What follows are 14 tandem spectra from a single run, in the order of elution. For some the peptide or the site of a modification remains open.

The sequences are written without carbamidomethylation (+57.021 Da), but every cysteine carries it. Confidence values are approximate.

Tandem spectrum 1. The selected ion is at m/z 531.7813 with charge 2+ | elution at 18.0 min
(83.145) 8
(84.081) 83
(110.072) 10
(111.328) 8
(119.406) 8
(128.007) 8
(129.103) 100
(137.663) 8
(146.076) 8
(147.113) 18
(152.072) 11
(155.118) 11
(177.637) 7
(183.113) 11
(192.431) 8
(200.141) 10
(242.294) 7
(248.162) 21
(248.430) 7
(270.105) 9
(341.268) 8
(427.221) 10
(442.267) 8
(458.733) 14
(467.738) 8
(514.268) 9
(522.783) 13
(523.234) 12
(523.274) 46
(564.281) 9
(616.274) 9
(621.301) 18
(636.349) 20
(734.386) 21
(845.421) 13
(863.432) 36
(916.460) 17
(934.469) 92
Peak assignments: none
Likeliest peptide: no confident match
Observed mass: 1061.548 Da

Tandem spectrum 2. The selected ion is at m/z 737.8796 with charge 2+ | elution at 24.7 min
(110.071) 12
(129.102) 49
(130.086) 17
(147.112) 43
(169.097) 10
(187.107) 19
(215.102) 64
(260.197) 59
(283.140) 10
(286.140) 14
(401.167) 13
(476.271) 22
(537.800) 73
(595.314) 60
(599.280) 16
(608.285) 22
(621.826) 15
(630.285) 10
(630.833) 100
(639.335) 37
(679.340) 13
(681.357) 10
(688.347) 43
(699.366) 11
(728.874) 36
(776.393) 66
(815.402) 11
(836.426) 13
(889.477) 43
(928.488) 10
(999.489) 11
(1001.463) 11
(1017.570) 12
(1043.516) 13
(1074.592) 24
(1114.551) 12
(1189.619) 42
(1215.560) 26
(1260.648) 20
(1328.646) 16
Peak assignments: 110.07: imm(H), 129.10: y1-H2O, 130.09: y1-NH3, 147.11: y1, 187.11: a2, 215.10: b2, 260.20: y2, 286.14: b3, 401.17: b4, 476.27: y4, 537.80: y9 2+, 595.31: y10 2+, 599.28: b11-H2O 2+, 608.29: b11 2+, 621.83: y11-H2O 2+, 630.83: y11 2+, 639.34: y5, 679.34: y12-H2O 2+, 681.36: b7-H2O, 688.35: y12 2+, 699.37: b7, 728.87: prec-H2O 2+, 776.39: y6, 836.43: b8, 889.48: y7, 999.49: b9, 1017.57: y8, 1074.59: y9, 1189.62: y10, 1215.56: b11, 1260.65: y11, 1328.65: b12
Likeliest peptide: VDAN[Deamidated]GKIHYSEIK (confidence 0.99)
Observed mass: 1473.745 Da

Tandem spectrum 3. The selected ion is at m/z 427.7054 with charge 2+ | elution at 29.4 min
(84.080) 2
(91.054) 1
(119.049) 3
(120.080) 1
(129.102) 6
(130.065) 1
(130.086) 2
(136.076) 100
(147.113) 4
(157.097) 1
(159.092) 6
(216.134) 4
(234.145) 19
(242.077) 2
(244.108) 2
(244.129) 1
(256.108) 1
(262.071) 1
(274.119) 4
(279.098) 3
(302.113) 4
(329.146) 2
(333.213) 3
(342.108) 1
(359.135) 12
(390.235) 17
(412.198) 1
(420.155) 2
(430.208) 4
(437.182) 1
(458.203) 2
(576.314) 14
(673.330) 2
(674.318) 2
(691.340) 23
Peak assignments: 84.08: imm(K-NH3), 129.10: y1-H2O, 130.09: y1-NH3, 136.08: imm(Y), 147.11: y1, 157.10: internal GV, 159.09: imm(W), 216.13: y2-H2O, 234.15: y2, 244.11: internal WG, 244.13: internal GVS, 262.07: b2-NH3, 274.12: internal N[Deamidated]W-CO, 279.10: b2, 302.11: internal N[Deamidated]W, 333.21: y3, 359.14: internal N[Deamidated]WG, 390.24: y4, 430.21: internal WGVS, 437.18: a3, 458.20: internal N[Deamidated]WGV, 576.31: y5, 673.33: y6-H2O, 674.32: y6-NH3, 691.34: y6
Likeliest peptide: YN[Deamidated]WGVSK (confidence 0.99)
Observed mass: 853.396 Da

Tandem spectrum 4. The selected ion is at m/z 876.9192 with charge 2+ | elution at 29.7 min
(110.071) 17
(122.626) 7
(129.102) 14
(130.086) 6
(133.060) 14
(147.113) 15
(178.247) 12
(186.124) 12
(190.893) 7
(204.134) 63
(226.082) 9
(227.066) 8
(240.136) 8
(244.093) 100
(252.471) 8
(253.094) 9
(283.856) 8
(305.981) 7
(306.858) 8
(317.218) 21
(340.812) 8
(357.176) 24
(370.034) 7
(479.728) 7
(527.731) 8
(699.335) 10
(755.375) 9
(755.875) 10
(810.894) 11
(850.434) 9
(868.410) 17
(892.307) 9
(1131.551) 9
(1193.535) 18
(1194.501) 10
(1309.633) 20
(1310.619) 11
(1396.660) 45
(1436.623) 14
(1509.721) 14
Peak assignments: 129.10: y1-H2O, 130.09: y1-NH3, 147.11: y1, 186.12: y2-H2O, 204.13: y2, 226.08: b2-H2O, 227.07: b2-NH3, 244.09: b2, 317.22: y3, 357.18: b3, 755.38: y13 2+, 755.88: y13 2+ isotope, 810.89: y14-NH3 2+, 850.43: y7, 868.41: prec-NH3 2+, 1194.50: b10, 1309.63: y11, 1396.66: y12, 1436.62: b12
Likeliest peptide: DQLSSDEKQM[Dioxidation]ELIGK (confidence 0.85)
Observed mass: 1751.824 Da

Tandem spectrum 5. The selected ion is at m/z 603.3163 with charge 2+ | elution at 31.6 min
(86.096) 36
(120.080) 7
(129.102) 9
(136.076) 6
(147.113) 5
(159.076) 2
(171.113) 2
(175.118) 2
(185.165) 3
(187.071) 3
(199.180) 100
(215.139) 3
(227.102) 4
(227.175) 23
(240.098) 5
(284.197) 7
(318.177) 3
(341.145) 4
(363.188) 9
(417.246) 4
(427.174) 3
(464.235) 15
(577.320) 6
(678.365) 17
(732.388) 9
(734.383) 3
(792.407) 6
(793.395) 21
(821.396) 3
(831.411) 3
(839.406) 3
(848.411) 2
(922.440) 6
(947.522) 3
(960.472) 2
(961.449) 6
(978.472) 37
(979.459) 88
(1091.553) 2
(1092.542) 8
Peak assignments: 86.10: imm(L/I), 129.10: y1-H2O, 147.11: y1, 159.08: internal GE-CO, 171.11: internal IG, 187.07: internal GE, 199.18: a2, 215.14: internal TI, 227.18: b2, 284.20: b3, 363.19: y3, 464.24: y4, 577.32: y5, 678.37: y6, 793.40: y7, 922.44: y8, 961.45: y9-H2O, 979.46: y9, 1092.54: y10
Likeliest peptide: LIGEN[Deamidated]TITSEK (confidence 0.99)
Observed mass: 1204.618 Da

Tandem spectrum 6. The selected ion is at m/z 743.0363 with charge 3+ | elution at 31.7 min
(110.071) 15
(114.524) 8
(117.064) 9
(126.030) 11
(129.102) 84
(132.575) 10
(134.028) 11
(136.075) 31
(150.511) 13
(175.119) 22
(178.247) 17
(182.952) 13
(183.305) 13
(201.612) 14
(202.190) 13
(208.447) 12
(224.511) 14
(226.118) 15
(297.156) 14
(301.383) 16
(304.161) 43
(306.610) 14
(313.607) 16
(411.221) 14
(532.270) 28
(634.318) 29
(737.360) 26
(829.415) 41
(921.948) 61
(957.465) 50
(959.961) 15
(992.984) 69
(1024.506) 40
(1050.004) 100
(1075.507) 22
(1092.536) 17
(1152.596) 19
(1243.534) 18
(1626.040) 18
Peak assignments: 175.12: y1, 226.12: b2-NH3, 297.16: b3-NH3, 304.16: y2, 532.27: y4, 634.32: y11 2+, 737.36: prec-NH3 3+, 921.95: y16 2+, 957.47: y17 2+, 992.98: y18 2+, 1024.51: y9, 1050.00: y19 2+, 1075.51: b10, 1152.60: y10
Likeliest peptide: KNAAGEFELDKN[Ammonia-loss]GQPIVEER (confidence 0.55); KNAAGEFELDKNGQ[Ammonia-loss]PIVEER (confidence 0.15)
The fragments leave the site open.
Observed mass: 2226.087 Da

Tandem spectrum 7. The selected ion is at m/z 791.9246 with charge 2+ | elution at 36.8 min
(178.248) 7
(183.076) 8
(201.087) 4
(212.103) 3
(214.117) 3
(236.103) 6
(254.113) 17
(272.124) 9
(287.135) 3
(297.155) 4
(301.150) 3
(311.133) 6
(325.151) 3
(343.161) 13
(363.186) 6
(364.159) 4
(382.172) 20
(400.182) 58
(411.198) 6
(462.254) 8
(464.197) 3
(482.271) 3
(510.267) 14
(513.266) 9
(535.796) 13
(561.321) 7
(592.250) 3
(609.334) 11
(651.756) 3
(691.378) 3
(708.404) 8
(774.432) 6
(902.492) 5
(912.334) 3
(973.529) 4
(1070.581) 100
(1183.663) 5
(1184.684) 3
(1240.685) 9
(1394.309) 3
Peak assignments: 183.08: b2-H2O, 201.09: b2, 214.12: internal NV, 254.11: b3-H2O, 272.12: b3, 287.14: internal SAAG, 297.16: internal PAQ, 325.15: b4-H2O, 343.16: b4, 363.19: y3, 382.17: b5-H2O, 400.18: b5, 411.20: internal PAQN, 462.25: y4, 510.27: internal PAQNV, 513.27: b6, 535.80: y10 2+, 561.32: y5, 609.33: internal PAQNVV, 774.43: y7, 902.49: y8, 973.53: y9, 1070.58: y10, 1183.66: y11, 1240.69: y12
Likeliest peptide: [Acetyl]-ASAAGLPAQNVVVSEK (confidence 0.85)
Observed mass: 1581.835 Da

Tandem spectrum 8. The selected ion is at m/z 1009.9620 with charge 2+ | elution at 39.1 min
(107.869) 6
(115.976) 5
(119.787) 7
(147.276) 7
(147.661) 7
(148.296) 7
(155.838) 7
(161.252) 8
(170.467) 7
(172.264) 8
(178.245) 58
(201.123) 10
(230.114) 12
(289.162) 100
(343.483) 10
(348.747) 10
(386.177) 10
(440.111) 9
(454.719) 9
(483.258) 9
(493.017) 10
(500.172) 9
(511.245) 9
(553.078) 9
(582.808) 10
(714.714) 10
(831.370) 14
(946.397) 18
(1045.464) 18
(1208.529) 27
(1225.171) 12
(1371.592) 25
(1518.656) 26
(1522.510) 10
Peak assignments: 201.12: b2, 230.11: internal TQ, 289.16: y2, 386.18: y3-H2O, 483.26: b5-H2O, 831.37: y8, 946.40: y9, 1045.46: y10, 1208.53: y11, 1371.59: y12, 1518.66: y13
Likeliest peptide: VTATQFYYVDNAAGNN[Deamidated]NR (confidence 0.80)
Observed mass: 2017.909 Da

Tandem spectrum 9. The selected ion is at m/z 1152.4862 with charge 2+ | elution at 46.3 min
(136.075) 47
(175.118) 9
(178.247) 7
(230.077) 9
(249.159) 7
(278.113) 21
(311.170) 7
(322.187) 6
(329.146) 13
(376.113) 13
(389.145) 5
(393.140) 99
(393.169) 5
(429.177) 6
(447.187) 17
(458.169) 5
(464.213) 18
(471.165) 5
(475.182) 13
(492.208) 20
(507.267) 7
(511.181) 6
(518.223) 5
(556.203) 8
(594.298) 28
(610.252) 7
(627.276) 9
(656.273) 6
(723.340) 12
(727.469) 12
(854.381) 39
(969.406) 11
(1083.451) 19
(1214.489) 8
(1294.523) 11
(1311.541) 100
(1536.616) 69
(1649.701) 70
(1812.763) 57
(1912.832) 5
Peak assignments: 136.08: imm(Y), 175.12: y1, 230.08: internal ND, 278.11: b2, 322.19: y2, 329.15: internal NDV, 376.11: b3-NH3, 393.14: b3, 458.17: internal PMND, 464.21: a4, 475.18: b4-NH3, 492.21: b4, 507.27: y4, 594.30: y5, 656.27: y11 2+, 723.34: y6, 854.38: y7, 969.41: y8, 1083.45: y9, 1214.49: y10, 1294.52: y11-NH3, 1311.54: y11, 1536.62: y14, 1649.70: y15, 1812.76: y16
Likeliest peptide: YNDVYIN[Ammonia-loss]GAPMNDMESGQFR (confidence 0.70)
Observed mass: 2302.958 Da

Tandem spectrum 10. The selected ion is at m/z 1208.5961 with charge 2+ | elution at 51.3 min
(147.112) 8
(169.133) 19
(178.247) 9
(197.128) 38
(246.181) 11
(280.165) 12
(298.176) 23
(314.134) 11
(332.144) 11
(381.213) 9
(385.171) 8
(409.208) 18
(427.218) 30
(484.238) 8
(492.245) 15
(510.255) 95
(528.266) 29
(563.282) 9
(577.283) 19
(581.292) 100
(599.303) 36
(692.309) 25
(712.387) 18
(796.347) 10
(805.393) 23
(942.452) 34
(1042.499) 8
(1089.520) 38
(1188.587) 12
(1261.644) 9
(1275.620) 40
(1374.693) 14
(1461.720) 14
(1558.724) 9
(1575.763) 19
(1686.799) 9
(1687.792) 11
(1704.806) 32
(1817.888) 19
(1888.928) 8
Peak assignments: 147.11: y1, 169.13: a2, 197.13: b2, 246.18: y2, 280.17: b3-H2O, 298.18: b3, 314.13: internal TET-H2O, 332.14: internal TET, 409.21: b4-H2O, 427.22: b4, 510.26: b5-H2O, 528.27: b5, 577.28: y5, 581.29: b6-H2O, 599.30: b6, 692.31: y6, 712.39: b7, 805.39: y7, 942.45: y8, 1042.50: b10, 1089.52: y9, 1188.59: y10, 1275.62: y11, 1374.69: y12, 1461.72: y13, 1558.72: y14-NH3, 1575.76: y14, 1686.80: y15-H2O, 1687.79: y15-NH3, 1704.81: y15, 1817.89: y16, 1888.93: y17
Likeliest peptide: [Delta:H(2)C(2)]-VATETAIENSVSVFHIDSDEVK (confidence 0.90)
Observed mass: 2415.178 Da

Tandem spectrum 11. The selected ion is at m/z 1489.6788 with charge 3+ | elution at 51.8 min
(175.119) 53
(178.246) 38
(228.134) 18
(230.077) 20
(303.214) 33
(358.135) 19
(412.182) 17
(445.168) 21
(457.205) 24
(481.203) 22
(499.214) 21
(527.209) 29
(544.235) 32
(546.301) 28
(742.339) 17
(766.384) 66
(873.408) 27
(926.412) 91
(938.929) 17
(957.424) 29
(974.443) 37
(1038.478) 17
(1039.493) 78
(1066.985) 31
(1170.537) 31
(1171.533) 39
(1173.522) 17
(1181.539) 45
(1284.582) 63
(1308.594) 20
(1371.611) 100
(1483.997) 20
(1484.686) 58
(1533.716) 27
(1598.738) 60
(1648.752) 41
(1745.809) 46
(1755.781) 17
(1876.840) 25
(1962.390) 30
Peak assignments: 175.12: y1, 228.13: b3, 230.08: internal ND, 303.21: y2, 358.14: internal GAND, 457.21: b5, 527.21: b6-NH3, 544.24: b6, 546.30: y4, 742.34: b8, 766.38: y6, 873.41: y14 2+, 926.41: y7, 938.93: y15 2+, 957.42: b10, 974.44: y16 2+, 1038.48: y17 2+, 1039.49: y8, 1066.99: y18 2+, 1170.54: y9, 1171.53: y9 isotope, 1181.54: y20 2+, 1284.58: y10, 1371.61: y11, 1484.00: prec-NH3 3+, 1484.69: y12, 1533.72: y25 2+, 1598.74: y13, 1648.75: y27 2+, 1745.81: y14, 1755.78: y29 2+, 1876.84: y15, 1962.39: y33 2+
Likeliest peptide: VGANDSPTSQVDN[Deamidated]DNKYWITQGQAMFNLSNMLCGYNEKR (confidence 0.65); VGANDSPTSQVDNDNKYWITQGQAMFNLSNMLCGYNEKR at M+1 (confidence 0.15); VGANDSPTSQVDNDN[Deamidated]KYWITQGQAMFNLSNMLCGYNEKR (confidence 0.10)
Either deamidation, or the instrument picked a heavier isotope.
Observed mass: 4466.015 Da

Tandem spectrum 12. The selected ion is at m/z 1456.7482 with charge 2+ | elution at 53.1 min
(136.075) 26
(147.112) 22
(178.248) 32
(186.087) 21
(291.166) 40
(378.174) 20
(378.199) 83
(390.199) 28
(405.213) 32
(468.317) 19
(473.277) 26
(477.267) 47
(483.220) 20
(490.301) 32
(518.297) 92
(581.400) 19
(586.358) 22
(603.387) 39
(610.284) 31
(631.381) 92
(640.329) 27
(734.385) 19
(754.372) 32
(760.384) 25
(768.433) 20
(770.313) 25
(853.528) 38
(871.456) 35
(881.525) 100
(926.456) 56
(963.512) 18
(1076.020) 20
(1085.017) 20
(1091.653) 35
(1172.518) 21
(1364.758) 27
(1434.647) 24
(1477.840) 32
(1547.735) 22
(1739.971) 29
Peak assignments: 136.08: imm(Y), 147.11: y1, 291.17: y3, 378.20: y4, 405.21: b4, 477.27: y5, 490.30: a5, 518.30: b5, 603.39: a6, 631.38: b6, 640.33: y6, 754.37: y7, 853.53: a8, 881.53: b8, 926.46: y9, 1091.65: b10, 1172.52: y11, 1364.76: b13, 1434.65: y13, 1477.84: b14, 1547.74: y14, 1739.97: b16
Likeliest peptide: IAYGLIIHPITGDIYVMDATNYVSSGK at M+1 (confidence 0.99)
Observed mass: 2911.482 Da (M+1 peak)

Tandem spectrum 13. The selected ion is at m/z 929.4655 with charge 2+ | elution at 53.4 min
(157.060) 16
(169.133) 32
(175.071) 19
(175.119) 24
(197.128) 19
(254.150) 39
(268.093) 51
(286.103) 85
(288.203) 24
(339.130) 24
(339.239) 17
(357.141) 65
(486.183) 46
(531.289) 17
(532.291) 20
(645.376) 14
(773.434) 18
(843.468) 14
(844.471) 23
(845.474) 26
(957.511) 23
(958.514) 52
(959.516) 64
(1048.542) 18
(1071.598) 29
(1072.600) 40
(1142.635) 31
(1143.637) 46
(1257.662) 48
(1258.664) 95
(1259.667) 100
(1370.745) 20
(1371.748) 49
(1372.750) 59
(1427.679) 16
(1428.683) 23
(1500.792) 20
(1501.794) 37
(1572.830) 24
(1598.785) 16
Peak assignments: none
Likeliest peptide: not identified
Observed mass: 1856.916 Da

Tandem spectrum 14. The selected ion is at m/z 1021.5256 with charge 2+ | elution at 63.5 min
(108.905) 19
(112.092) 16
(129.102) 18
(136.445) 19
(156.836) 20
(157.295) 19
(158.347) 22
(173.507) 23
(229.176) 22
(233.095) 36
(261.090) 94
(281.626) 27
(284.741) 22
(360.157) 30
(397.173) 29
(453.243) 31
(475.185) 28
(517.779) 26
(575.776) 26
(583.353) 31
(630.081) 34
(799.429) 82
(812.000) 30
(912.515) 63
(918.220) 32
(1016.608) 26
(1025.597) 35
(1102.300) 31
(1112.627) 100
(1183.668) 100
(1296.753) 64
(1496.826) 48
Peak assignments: 129.10: y1-H2O, 233.10: a2, 261.09: b2, 360.16: b3, 453.24: y4-NH3, 475.19: b4, 583.35: y5, 799.43: y7, 912.52: y8, 1025.60: y9, 1112.63: y10, 1183.67: y11, 1296.75: y12, 1496.83: y14
Likeliest peptide: MEVDAAELASLLTDLH[Oxidation]VAK (confidence 0.65)
Observed mass: 2041.037 Da

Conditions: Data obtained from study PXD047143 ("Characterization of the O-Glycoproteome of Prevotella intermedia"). Species of origin: Prevotella intermedia ATCC 25611 = DSM 20706. Recorded for this sample: strain: ATCC 25611. Protein cleavage by trypsin. Run on Orbitrap Fusion Lumos.